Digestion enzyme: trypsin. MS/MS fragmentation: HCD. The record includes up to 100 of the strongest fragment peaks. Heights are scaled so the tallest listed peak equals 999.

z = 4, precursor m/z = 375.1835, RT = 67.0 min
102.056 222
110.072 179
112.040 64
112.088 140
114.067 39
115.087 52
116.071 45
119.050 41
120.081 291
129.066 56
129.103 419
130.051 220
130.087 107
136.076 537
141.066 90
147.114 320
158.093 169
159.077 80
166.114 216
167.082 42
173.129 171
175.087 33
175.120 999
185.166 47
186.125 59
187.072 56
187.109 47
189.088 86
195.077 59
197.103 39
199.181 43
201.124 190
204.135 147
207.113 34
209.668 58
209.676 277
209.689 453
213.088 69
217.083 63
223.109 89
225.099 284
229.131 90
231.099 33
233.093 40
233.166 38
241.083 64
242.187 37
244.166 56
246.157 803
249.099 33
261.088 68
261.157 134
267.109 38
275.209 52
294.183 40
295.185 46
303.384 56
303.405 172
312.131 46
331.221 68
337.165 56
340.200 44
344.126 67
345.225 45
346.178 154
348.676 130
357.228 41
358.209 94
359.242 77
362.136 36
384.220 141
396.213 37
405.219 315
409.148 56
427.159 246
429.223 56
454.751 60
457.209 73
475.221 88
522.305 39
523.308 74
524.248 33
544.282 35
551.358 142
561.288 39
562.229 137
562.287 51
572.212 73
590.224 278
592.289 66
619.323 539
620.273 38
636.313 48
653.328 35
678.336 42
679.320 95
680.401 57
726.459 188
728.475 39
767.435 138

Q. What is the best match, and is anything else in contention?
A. SHSDYVLSYDRR
Confidence: confident

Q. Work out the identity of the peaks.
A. 175.12: y1 | 331.22: y2 | 166.11: y2++ | 348.68: y5++ | 405.22: y6++ | 454.75: y7++ | 225.10: b2 | 312.13: b3 | 427.16: b4 | 590.22: b5 | 158.09: y1-NH3 | 429.22: y3-NH3 | 592.29: y4-NH3 | 678.34: y5-H2O | 679.32: y5-NH3 | 396.21: y6-H2O++ | 409.15: b4-H2O | 572.21: b5-H2O | 197.10: a2 | 562.23: a5 | 110.07: immonium H | 112.09: immonium R-NH3 | 136.08: immonium Y